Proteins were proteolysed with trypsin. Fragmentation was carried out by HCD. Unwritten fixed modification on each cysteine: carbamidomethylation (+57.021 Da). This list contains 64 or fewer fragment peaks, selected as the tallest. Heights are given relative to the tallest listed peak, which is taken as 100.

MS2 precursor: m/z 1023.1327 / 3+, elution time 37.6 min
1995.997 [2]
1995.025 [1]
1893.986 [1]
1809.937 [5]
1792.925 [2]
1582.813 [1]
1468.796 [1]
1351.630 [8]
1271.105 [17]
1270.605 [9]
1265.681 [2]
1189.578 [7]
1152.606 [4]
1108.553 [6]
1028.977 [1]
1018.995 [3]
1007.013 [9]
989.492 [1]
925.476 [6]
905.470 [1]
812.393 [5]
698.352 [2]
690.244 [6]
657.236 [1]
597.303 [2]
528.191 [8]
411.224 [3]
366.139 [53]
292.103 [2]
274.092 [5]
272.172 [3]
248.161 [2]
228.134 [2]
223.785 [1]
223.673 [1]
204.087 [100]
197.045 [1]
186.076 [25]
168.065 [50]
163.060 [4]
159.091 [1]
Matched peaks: immonium W 159.091 | HexNAc-2H2O oxonium 168.065 | HexNAc-H2O oxonium 186.076 | HexNAc oxonium 204.087 | b2 228.134 | y2 248.161 | HexHexNAc oxonium 366.139 | y3 411.224 | Hex2HexNAc oxonium 528.191 | y4 597.303 | y5 698.352 | y6 812.393 | Y0++ 905.470 | y7 925.476 | Y1++ 1007.013 | Y2++ 1108.553 | y9 1152.606 | Y3++ 1189.578 | y10 1265.681 | Y4++ 1270.605 | Y4++ isotope 1271.105 | Y5++ 1351.630 | y13 1582.813 | Y0 1809.937
Proposed sequence: LNDTTLQVLNTWYTK plus an N-glycan near 1257 Da; its composition is open
Probability correct: 90%
Measured neutral mass: 3066.376 Da